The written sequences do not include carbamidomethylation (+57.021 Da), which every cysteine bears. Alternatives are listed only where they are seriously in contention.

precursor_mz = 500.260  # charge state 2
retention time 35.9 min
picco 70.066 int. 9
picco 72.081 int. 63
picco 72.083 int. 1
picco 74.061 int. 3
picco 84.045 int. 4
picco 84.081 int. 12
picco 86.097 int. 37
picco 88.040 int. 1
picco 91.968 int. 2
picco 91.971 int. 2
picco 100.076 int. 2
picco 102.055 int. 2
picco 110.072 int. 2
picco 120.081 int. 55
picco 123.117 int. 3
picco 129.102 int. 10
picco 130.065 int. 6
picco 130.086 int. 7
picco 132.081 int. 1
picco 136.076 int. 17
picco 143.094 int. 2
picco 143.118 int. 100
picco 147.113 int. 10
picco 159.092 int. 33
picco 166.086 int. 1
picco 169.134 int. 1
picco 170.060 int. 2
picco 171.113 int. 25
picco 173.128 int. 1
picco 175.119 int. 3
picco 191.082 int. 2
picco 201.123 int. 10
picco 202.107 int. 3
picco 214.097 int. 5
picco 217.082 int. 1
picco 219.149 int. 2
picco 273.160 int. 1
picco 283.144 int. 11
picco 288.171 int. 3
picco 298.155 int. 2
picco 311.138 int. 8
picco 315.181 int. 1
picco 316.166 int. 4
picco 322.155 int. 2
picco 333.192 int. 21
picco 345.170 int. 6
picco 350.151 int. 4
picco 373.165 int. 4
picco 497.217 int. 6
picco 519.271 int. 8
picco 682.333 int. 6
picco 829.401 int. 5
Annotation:
| m/z | ion |
|---|---|
| 147.113 | y1 +K |
| 333.192 | y2 +W |
| 519.271 | y3 +W |
| 682.333 | y4 +Y |
| 829.401 | y5 +F |
| 171.113 | b2 +AV |
| 129.102 | y1-H2O |
| 130.086 | y1-NH3 |
| 315.181 | y2-H2O |
| 316.166 | y2-NH3 |
| 143.118 | a2 |
| 283.144 | int(FY-CO) |
| 311.138 | int(FY) |
| 322.155 | int(YW-CO) |
| 345.170 | int(WW-CO) |
| 350.151 | int(YW) |
| 373.165 | int(WW) |
| 497.217 | int(FYW) |
| 72.081 | Imm-V |
| 84.081 | Imm-K-NH3 |
| 120.081 | Imm-F |
| 136.076 | Imm-Y |
| 159.092 | Imm-W |
Interpretation: AVFYWWK 0.99
Elemental formula: C54H66N10O9; Cleavages seen: 5 of 6; Neutral mass: 998.505 Da

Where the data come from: Digestion was done with trypsin. Acquired on Q Exactive with HCD.